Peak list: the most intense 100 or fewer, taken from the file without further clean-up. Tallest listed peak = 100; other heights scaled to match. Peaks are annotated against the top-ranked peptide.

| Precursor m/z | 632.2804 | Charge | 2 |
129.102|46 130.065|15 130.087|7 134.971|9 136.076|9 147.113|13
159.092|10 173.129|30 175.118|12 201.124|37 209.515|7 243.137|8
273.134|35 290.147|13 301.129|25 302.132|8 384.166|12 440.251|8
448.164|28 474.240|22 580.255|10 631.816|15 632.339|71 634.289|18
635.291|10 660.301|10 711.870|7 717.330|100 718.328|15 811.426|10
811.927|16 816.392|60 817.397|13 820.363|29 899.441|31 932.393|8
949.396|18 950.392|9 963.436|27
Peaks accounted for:
175.118,y1
474.240,y6
660.301,y8
717.330,y9
816.392,y10
963.436,y11
301.129,b2
448.164,b3
384.166,b3-64
273.134,a2
159.092,imm(W)
302.132,b2+i
718.328,y9+i
817.397,y10+i
Ranked matches:
1. NWM[Oxidation]VGGEGGAGGR: 99%
PTMs: oxidation on M3
Formula: C51H78N18O18S
Monoisotopic mass: 1262.5462 Da
Precursor error: +0.0 ppm
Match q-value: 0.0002
From protein: Ubiquinol-cytochrome-c reductase complex assembly factor 3 (UQCC3, Q6UW78)
Position in protein: 79-91
Measured neutral mass: 1262.546 Da
Residues whose order the peaks leave open: N1-W2, G6-E7, G8-G12

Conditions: Sample organism: Homo sapiens. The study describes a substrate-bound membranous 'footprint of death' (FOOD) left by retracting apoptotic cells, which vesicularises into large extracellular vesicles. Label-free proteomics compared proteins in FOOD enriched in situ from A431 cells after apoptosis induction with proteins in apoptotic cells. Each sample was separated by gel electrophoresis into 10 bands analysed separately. Recorded for this sample: strain: A431; treatment: BH3-mimetic cocktail (ABT-737 plus S63845); dose: 2.5 µM ABT-737, 0.5 µM S63845. The proteins were cleaved with trypsin. Recorded with HCD fragmentation (instrument: Orbitrap Eclipse).